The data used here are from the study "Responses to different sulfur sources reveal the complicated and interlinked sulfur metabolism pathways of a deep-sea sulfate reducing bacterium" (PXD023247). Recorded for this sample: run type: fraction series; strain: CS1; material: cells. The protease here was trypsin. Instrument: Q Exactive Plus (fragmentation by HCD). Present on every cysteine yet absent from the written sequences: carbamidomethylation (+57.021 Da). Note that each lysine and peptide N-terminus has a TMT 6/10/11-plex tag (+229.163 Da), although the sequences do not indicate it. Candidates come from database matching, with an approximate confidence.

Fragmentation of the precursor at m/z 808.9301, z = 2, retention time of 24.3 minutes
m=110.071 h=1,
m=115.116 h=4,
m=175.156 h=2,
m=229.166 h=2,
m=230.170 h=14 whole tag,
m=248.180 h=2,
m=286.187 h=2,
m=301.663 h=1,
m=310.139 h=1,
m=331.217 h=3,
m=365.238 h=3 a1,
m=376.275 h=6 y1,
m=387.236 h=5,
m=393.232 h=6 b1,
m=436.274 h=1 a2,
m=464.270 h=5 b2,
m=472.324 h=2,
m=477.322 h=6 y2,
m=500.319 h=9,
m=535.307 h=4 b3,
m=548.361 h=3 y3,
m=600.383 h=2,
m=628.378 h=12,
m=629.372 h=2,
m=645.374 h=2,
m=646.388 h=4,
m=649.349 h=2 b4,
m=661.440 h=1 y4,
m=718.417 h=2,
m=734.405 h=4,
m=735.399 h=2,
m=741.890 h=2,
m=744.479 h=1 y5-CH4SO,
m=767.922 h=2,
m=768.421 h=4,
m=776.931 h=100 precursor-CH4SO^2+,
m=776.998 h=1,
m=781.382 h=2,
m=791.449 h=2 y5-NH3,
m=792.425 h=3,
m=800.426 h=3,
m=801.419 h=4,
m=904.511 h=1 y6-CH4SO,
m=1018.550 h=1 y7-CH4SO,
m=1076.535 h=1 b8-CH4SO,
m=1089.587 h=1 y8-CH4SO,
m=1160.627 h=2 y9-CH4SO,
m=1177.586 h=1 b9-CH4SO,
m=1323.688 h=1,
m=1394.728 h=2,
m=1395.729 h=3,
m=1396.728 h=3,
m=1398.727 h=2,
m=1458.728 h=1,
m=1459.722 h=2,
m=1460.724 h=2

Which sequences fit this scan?
#1 YAANCM[+15.9949]LATK (99%)

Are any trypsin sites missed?
Zero missed sites.

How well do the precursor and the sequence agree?
That is an error of -0.7 ppm, since the calculated m/z is 808.9307.

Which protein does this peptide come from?
UDP-glucose 6-dehydrogenase (DQK91_06730, A0A6P1ZMD2), residues 211 to 220.